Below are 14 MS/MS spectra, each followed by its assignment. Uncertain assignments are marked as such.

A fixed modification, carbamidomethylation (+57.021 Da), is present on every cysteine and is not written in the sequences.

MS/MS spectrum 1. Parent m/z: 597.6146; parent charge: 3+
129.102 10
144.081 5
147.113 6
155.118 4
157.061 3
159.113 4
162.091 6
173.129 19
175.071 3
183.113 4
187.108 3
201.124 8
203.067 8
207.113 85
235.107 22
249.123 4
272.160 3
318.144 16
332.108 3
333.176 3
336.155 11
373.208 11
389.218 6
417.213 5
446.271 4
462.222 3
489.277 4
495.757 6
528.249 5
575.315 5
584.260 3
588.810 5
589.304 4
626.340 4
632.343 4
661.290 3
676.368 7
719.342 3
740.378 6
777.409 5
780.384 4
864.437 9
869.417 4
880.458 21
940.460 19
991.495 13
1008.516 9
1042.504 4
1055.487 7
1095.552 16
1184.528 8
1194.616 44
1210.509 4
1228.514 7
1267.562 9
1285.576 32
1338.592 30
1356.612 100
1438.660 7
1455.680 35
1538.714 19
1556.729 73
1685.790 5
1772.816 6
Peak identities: 147.113 = y1; 333.176 = y3; 489.277 = y4; 626.340 = y5; 740.378 = y6; 869.417 = y7; 940.460 = y8; 1055.487 = y9; 528.249 = y9(2+); 1184.528 = y10; 1285.576 = y11; 1356.612 = y12; 1455.680 = y13; 1556.729 = y14; 235.107 = b2; 336.155 = b3; 129.102 = y1-H2O; 462.222 = y8-NH3(2+); 584.260 = y10-NH3(2+); 1267.562 = y11-H2O; 1338.592 = y12-H2O; 1438.660 = y13-NH3; 719.342 = y13-H2O(2+); 1538.714 = y14-H2O; 1685.790 = y15-H2O; 318.144 = b3-H2O; 417.213 = b4-H2O; 207.113 = a2; 173.129 = internal TV-CO; 183.113 = internal TV-H2O; 201.124 = internal TV; 249.123 = internal FT; 272.160 = internal TVA; 373.208 = internal TVAT
Peptide: SFTVATEDAENHRGEK (high, 99%)
Explained intensity: 72%

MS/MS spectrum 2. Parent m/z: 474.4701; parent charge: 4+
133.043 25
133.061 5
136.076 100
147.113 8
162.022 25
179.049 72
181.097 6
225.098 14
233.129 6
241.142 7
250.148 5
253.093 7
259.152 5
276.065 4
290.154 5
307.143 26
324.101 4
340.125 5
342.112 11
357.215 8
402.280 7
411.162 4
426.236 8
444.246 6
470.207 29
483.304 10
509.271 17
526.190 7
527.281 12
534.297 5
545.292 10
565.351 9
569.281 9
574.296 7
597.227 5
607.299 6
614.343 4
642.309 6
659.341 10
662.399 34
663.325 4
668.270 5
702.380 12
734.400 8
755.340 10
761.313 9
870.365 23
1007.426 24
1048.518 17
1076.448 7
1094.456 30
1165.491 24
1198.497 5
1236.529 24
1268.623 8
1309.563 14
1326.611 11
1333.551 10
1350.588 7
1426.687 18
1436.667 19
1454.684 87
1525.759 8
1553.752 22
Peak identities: 147.113 = y1; 307.143 = y2; 470.207 = y3; 569.281 = y4; 755.340 = y6; 870.365 = y7; 1007.426 = y8; 1094.456 = y9; 1165.491 = y10; 1236.529 = y11; 1350.588 = y12; 357.215 = b3; 444.246 = b4; 545.292 = b5; 659.341 = b6; 1076.448 = y9-H2O; 1333.551 = y12-NH3; 761.313 = y14-NH3(2+); 426.236 = b4-H2O; 527.281 = b5-H2O; 642.309 = b6-NH3; 1309.563 = b13-NH3; 225.098 = internal SH; 253.093 = internal HD; 324.101 = internal YC; 340.125 = internal SHD; 411.162 = internal ASHD; 133.043 = imm. C(cam); 136.076 = imm. Y
Peptide: KLDSTNAASHDGEVYCK (high, 99%)
Explained intensity: 49%

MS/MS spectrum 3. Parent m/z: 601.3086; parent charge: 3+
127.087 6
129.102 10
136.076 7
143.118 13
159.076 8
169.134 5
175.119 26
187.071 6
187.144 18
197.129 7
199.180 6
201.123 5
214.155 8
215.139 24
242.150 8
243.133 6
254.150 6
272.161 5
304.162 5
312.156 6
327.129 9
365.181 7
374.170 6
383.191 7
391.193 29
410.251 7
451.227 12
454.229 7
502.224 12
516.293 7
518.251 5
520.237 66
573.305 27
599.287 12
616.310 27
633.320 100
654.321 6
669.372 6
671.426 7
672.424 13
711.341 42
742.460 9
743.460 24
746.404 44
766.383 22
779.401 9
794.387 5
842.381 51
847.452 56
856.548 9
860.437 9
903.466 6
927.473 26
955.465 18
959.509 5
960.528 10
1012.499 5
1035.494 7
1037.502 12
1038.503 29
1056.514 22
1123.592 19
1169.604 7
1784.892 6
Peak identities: 175.119 = y1; 304.162 = y2; 391.193 = y3; 520.237 = y4; 633.320 = y5; 746.404 = y6; 847.452 = y7; 960.528 = y8; 254.150 = b3; 410.251 = b4; 711.341 = b7; 842.381 = b8; 955.465 = b9; 1056.514 = b10; 1169.604 = b11; 374.170 = y3-NH3; 502.224 = y4-H2O; 1038.503 = b10-H2O; 127.087 = a2; 927.473 = a9; 159.076 = internal EG-CO; 169.134 = internal PV-CO; 187.071 = internal EG; 187.144 = internal LT-CO; 197.129 = internal PV; 215.139 = internal LT; 243.133 = internal LE; 654.321 = internal PVREGD
Peptide: GPVREGDMLTLLESER (high, 99%)
Explained intensity: 64%

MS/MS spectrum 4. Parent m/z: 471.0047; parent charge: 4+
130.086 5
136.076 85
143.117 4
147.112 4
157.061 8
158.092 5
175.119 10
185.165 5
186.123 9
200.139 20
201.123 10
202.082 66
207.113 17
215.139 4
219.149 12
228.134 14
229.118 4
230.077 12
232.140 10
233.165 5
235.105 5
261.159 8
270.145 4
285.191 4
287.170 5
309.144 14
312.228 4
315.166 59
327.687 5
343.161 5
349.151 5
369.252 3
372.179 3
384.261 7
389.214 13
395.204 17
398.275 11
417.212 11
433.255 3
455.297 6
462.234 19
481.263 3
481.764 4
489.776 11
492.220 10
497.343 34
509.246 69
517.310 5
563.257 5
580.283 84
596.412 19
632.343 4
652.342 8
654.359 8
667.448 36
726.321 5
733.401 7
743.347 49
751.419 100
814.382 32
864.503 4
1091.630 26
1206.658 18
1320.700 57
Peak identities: 147.112 = y1; 389.214 = y4; 517.310 = y5; 327.687 = y6(2+); 751.419 = y7; 864.503 = y8; 489.776 = y9(2+); 1091.630 = y10; 1206.658 = y11; 632.343 = y12(2+); 1320.700 = y13; 202.082 = b2; 315.166 = b3; 462.234 = b4; 130.086 = y1-NH3; 200.139 = y2-H2O; 201.123 = y2-NH3; 481.263 = y9-NH3(2+); 652.342 = y13-NH3(2+); 287.170 = a3; 230.077 = internal GGD; 343.161 = internal DLN; 481.764 = y9-NH3(2+)+i
Peptide: SNIFVGGDLNLPHKGNAK (high, 99%)
Explained intensity: 41%

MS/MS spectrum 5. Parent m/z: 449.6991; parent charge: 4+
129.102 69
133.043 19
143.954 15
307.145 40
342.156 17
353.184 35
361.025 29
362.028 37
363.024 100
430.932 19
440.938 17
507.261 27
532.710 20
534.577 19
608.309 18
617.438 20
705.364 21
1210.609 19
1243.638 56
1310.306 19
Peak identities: 307.145 = y2; 507.261 = y4; 608.309 = y5; 705.364 = y6; 353.184 = y6(2+); 129.102 = y1-H2O; 342.156 = internal HGF; 133.043 = imm. C(cam)
Peptide: NCNHSHGFHPTTVCK (fairly high, 90%)
Explained intensity: 40%

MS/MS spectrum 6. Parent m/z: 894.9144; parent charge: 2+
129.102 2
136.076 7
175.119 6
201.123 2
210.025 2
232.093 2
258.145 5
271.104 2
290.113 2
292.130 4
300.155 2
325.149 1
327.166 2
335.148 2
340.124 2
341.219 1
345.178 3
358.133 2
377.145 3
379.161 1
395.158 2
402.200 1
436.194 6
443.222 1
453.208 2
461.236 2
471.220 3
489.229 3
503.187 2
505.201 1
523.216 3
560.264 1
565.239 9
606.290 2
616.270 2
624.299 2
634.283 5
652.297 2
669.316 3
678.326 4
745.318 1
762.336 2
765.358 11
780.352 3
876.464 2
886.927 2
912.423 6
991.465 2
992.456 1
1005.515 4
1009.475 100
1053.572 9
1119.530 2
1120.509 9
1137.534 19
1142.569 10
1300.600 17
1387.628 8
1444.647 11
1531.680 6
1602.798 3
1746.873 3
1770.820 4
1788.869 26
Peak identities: 175.119 = y1; 335.148 = y2; 436.194 = y3; 565.239 = y4; 678.326 = y5; 765.358 = y6; 912.423 = y7; 1009.475 = y8; 1137.534 = y9; 1300.600 = y10; 1387.628 = y11; 1444.647 = y12; 1531.680 = y13; 258.145 = b3; 345.178 = b4; 402.200 = b5; 489.229 = b6; 652.297 = b7; 780.352 = b8; 991.465 = y8-H2O; 992.456 = y8-NH3; 1119.530 = y9-H2O; 1120.509 = y9-NH3; 560.264 = y9-H2O(2+); 327.166 = b4-H2O; 471.220 = b6-H2O; 634.283 = b7-H2O; 762.336 = b8-H2O; 461.236 = a6; 624.299 = a7; 201.123 = internal IS; 232.093 = internal SGS; 292.130 = internal YQ; 379.161 = internal SYQ; 395.158 = internal SGSY; 136.076 = imm. Y
Peptide: SGISGSYQPFSIETCR (high, 99%)
Explained intensity: 73%

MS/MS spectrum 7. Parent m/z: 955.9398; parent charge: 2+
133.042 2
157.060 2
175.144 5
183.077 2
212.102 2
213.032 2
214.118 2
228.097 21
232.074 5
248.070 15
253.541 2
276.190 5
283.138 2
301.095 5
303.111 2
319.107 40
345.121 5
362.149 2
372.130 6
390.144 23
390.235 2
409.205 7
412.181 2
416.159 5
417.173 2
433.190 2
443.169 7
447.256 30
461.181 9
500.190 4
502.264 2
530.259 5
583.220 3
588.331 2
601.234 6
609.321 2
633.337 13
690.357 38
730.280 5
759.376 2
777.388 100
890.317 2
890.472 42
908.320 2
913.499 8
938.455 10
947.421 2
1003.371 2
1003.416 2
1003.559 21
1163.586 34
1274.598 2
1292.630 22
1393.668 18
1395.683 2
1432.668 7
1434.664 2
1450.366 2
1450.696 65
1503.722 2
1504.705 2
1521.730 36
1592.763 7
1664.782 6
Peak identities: 1450.696 = y12; 1521.730 = y13; 390.144 = b3; 461.181 = b4; 890.317 = b8; 502.264 = y8-H2O(2+); 1432.668 = y12-H2O; 1503.722 = y13-H2O; 1504.705 = y13-NH3; 212.102 = b2-CH4SO; 372.130 = b3-H2O; 443.169 = b4-H2O; 362.149 = a3; 947.421 = p-NH3(2+)
Peptide: M[+15.9949]QNAEGENVDMYIPRK (low, 60%); alternatively other (low, 40%)

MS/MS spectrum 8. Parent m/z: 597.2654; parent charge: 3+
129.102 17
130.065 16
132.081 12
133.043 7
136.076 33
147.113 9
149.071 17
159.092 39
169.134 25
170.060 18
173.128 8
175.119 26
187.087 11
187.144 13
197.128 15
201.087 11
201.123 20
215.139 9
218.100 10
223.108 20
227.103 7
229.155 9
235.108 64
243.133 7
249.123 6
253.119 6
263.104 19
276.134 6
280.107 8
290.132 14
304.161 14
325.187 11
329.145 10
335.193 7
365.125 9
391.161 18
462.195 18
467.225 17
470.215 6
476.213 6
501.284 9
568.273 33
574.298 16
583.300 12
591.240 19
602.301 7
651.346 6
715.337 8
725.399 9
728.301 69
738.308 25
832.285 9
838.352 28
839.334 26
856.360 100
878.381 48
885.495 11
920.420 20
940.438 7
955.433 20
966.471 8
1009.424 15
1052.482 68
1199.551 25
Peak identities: 175.119 = y1; 304.161 = y2; 467.225 = y3; 568.273 = y4; 728.301 = y5; 856.360 = y6; 955.433 = y7; 1052.482 = y8; 1199.551 = y9; 263.104 = b2; 391.161 = b3; 462.195 = b4; 591.240 = b5; 738.308 = b6; 838.352 = y6-H2O; 839.334 = y6-NH3; 235.108 = a2; 169.134 = internal PV-CO; 197.128 = internal PV; 201.087 = internal AE; 276.134 = internal FQ; 325.187 = internal PVQ; 329.145 = internal QAE; 476.213 = internal FQAE; 133.043 = imm. C(cam); 136.076 = imm. Y
Peptide: DFQAEFPVQCTYER (high, 99%)
Explained intensity: 59%

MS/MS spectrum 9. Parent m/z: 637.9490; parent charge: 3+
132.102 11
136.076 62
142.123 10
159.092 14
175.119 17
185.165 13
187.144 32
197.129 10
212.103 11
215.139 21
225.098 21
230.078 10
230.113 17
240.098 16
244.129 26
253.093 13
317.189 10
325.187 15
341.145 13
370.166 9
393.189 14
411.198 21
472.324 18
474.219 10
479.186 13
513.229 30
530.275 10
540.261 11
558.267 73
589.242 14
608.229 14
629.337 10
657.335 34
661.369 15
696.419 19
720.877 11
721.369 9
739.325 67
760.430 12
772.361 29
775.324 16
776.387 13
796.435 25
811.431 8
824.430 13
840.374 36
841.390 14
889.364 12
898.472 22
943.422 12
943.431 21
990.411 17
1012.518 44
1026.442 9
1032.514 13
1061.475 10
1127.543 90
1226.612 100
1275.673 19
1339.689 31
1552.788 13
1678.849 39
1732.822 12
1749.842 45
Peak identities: 132.102 = y1; 513.229 = y4; 739.325 = y6; 370.166 = y6(2+); 840.374 = y7; 1026.442 = y9; 225.098 = b2; 411.198 = b4; 558.267 = b5; 657.335 = b6; 772.361 = b7; 943.431 = b9; 393.189 = b4-H2O; 540.261 = b5-H2O; 530.275 = a5; 629.337 = a6; 479.186 = internal PEHD; 608.229 = internal PEHDE
Peptide: HSSVFVDNGETPEHDEL (high, 99%)
Explained intensity: 31%

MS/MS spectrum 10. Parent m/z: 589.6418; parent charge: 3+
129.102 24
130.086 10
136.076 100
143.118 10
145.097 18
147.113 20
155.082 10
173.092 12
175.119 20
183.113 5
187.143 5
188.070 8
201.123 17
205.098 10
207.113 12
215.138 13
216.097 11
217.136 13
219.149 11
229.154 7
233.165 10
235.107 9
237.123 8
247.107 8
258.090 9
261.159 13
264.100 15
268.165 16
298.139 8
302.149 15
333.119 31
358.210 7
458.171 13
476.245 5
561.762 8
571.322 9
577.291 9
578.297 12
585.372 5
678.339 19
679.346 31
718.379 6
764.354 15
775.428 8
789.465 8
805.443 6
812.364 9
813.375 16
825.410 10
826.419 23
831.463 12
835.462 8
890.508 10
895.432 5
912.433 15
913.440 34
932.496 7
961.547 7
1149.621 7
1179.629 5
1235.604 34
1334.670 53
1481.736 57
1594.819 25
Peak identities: 147.113 = y1; 764.354 = y6; 561.762 = y9(2+); 1235.604 = y10; 1334.670 = y11; 1481.736 = y12; 1594.819 = y13; 173.092 = b2; 129.102 = y1-H2O; 130.086 = y1-NH3; 155.082 = b2-H2O; 268.165 = b3-H2O; 145.097 = a2; 136.076 = imm. Y
Peptide: ATLFVLSRDPNNYEK (high, 99%)
Explained intensity: 41%

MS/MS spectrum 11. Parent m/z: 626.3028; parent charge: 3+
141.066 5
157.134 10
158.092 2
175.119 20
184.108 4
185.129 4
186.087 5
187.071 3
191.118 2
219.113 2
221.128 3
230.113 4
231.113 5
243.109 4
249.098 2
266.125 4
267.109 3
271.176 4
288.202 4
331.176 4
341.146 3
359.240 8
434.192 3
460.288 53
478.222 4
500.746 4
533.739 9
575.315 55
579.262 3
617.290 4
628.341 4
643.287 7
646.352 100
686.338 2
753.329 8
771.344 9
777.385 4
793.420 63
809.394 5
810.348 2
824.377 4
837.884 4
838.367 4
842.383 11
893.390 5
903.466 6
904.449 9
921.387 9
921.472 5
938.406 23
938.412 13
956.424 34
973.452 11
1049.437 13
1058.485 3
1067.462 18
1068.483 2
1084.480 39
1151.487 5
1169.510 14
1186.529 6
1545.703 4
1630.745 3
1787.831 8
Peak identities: 175.119 = y1; 288.202 = y2; 359.240 = y3; 460.288 = y4; 575.315 = y5; 646.352 = y6; 793.420 = y7; 921.472 = y8; 686.338 = y12(2+); 230.113 = b3; 643.287 = b6; 771.344 = b7; 842.383 = b8; 956.424 = b9; 1084.480 = b10; 158.092 = y1-NH3; 271.176 = y2-NH3; 628.341 = y6-H2O; 903.466 = y8-H2O; 904.449 = y8-NH3; 1630.745 = y14-NH3; 1787.831 = y16-H2O; 753.329 = b7-H2O; 824.377 = b8-H2O; 938.412 = b9-H2O; 1067.462 = b10-NH3; 533.739 = b10-H2O(2+); 157.134 = internal AI-CO; 185.129 = internal AI; 186.087 = internal AN; 187.071 = internal AD; 191.118 = internal FA-CO; 219.113 = internal FA; 243.109 = internal NQ; 249.098 = internal EH-H2O; 266.125 = internal HQ; 267.109 = internal EH
Peptide: AGTFEHQANQFADTAIR (high, 99%)
Explained intensity: 78%

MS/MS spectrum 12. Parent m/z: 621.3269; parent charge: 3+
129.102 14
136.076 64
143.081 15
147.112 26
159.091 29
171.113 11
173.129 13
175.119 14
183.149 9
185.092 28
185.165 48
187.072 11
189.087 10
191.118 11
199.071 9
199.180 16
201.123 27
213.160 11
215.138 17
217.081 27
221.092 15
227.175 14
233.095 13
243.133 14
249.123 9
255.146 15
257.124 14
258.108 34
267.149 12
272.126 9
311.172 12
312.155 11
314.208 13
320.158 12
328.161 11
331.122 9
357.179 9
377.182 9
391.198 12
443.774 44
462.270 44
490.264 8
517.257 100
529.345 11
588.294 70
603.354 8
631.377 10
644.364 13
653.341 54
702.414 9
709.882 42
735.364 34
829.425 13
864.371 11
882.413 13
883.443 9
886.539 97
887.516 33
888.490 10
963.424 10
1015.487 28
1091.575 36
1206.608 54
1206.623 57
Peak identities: 147.112 = y1; 631.377 = y5; 702.414 = y6; 1091.575 = y10; 1206.608 = y11; 653.341 = y12(2+); 709.882 = y13(2+); 331.122 = b4; 129.102 = y1-H2O
Peptide: GGESLLVDGFNAANELKK (fairly high, 90%)
Explained intensity: 17%

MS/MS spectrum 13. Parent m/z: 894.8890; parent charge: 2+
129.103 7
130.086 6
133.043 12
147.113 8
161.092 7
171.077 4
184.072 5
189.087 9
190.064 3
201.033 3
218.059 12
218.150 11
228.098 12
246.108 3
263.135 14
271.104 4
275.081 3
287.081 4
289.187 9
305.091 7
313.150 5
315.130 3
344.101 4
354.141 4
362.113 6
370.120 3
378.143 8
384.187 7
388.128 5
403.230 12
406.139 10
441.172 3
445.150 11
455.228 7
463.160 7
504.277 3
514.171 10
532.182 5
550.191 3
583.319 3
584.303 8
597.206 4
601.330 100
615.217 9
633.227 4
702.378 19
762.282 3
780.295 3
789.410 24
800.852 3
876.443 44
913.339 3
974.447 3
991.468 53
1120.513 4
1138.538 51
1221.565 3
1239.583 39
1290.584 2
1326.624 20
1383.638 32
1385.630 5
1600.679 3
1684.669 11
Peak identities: 147.113 = y1; 218.150 = y2; 289.187 = y3; 403.230 = y4; 504.277 = y5; 601.330 = y6; 702.378 = y7; 789.410 = y8; 876.443 = y9; 991.468 = y10; 1138.538 = y11; 1239.583 = y12; 1326.624 = y13; 1383.638 = y14; 1600.679 = y16; 800.852 = y16(2+); 189.087 = b2; 246.108 = b3; 406.139 = b4; 463.160 = b5; 550.191 = b6; 913.339 = b9; 129.103 = y1-H2O; 130.086 = y1-NH3; 583.319 = y6-H2O; 584.303 = y6-NH3; 974.447 = y10-NH3; 1221.565 = y12-H2O; 171.077 = b2-H2O; 228.098 = b3-H2O; 388.128 = b4-H2O; 445.150 = b5-H2O; 532.182 = b6-H2O; 633.227 = b7-H2O; 780.295 = b8-H2O; 161.092 = a2; 378.143 = a4; 190.064 = internal GC-CO; 218.059 = internal GC; 275.081 = internal GCG; 287.081 = internal SGC-H2O; 305.091 = internal SGC; 313.150 = internal PTN; 362.113 = internal SGCG; 384.187 = internal PTNA; 455.228 = internal PTNAA; 133.043 = imm. C(cam)
Peptide: TSGCGSTFDSSTPTNAAK (high, 99%)
Explained intensity: 87%

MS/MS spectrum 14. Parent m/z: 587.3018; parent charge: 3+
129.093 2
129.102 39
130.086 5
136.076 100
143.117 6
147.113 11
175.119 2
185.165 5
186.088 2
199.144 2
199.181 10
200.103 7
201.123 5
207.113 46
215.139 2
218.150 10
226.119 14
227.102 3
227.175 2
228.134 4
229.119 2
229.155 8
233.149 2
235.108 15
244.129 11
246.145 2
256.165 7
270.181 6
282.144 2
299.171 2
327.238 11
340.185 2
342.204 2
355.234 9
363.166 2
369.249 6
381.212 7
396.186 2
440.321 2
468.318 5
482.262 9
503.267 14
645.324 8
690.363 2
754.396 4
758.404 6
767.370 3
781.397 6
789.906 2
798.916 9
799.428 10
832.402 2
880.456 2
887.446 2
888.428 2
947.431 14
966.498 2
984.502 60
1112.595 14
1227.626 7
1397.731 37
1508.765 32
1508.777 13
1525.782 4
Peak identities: 147.113 = y1; 218.150 = y2; 381.212 = y3; 482.262 = y4; 645.324 = y5; 758.404 = y6; 887.446 = y7; 984.502 = y8; 1112.595 = y9; 1227.626 = y10; 1397.731 = y12; 1525.782 = y13; 798.916 = y14(2+); 235.108 = b2; 363.166 = b3; 129.102 = y1-H2O; 130.086 = y1-NH3; 201.123 = y2-NH3; 966.498 = y8-H2O; 690.363 = y12-H2O(2+); 1508.765 = y13-NH3; 754.396 = y13-H2O(2+); 789.906 = y14-H2O(2+); 207.113 = a2; 186.088 = internal QG; 200.103 = internal AQ; 227.102 = internal PE; 229.119 = internal LD; 244.129 = internal DK; 299.171 = internal QGL; 340.185 = internal PEL; 136.076 = imm. Y
Peptide: YAQGLDKPELYTYAK (high, 99%)
Explained intensity: 73%

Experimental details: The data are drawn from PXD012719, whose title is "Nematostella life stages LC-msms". The origin of the sample is Nematostella vectensis. The protein sample was treated with trypsin for digestion. Instrument for these spectra: Q Exactive. Multiply charged fragments may be listed at their singly charged m/z, since the data were charge-deconvoluted.